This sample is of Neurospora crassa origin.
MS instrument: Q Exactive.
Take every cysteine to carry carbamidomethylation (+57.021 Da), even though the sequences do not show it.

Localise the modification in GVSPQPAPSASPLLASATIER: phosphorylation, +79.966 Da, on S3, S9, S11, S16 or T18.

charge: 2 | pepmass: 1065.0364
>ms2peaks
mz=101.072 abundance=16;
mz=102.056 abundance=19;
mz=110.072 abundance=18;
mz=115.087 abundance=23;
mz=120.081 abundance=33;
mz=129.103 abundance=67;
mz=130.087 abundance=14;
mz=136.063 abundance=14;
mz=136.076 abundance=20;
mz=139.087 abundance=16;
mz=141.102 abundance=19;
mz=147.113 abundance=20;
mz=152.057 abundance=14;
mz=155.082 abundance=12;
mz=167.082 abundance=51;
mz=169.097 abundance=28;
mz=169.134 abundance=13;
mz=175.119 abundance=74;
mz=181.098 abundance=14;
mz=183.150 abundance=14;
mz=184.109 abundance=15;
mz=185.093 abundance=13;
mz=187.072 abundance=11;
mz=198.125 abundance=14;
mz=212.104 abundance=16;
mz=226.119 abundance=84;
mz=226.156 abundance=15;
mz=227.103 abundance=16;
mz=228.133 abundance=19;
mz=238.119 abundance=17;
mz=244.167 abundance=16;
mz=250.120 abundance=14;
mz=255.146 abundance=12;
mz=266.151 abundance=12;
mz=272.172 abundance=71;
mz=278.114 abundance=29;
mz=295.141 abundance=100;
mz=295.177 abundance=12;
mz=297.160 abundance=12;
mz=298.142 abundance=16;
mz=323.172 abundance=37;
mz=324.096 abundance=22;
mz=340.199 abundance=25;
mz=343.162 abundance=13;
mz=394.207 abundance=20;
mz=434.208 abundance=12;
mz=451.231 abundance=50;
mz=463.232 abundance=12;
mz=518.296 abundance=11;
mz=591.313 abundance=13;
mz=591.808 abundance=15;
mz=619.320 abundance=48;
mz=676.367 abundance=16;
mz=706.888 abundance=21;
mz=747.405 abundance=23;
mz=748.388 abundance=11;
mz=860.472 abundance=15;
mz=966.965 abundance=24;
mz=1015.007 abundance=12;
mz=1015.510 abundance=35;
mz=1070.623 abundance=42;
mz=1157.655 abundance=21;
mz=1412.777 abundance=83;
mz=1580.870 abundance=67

b3 at 324.096, y14 at 1412.777 and y16 at 1580.870 can be matched with the modification on S3, but not with it on S9. Modification at S3 explains b3 at 324.096, y14 at 1412.777 and y16 at 1580.870; modification at S11 does not. Looking at y10 at 1070.623, y14 at 1412.777 and y16 at 1580.870, the match is with S3, not with S16. So it is S3: GVS[Phospho]PQPAPSASPLLASATIER.

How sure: secure, 99%
Labelled peaks: 226.12 [b3-H3PO4], 1412.78 [y14], 175.12 [y1], 129.10 [a2], 1580.87 [y16], 167.08 [int(PS-H2O)], 451.23 [b5-H3PO4], 619.32 [b7-H3PO4], 1070.62 [y10], 323.17 [b4-H3PO4], 169.10 [int(PA)], 747.41 [y7], 324.10 [b3], 706.89 [y14^2], 1157.66 [y11], 394.21 [int(PQPA)], 102.06 [imm. E], 141.10 [int(PA-CO)], 101.07 [imm. Q], 676.37 [y6], 139.09 [b2-H2O], 185.09 [int(PS)], 343.16 [int(PSAS)], 266.15 [int(PAP)], 297.16 [int(QPA)], 518.30 [y4]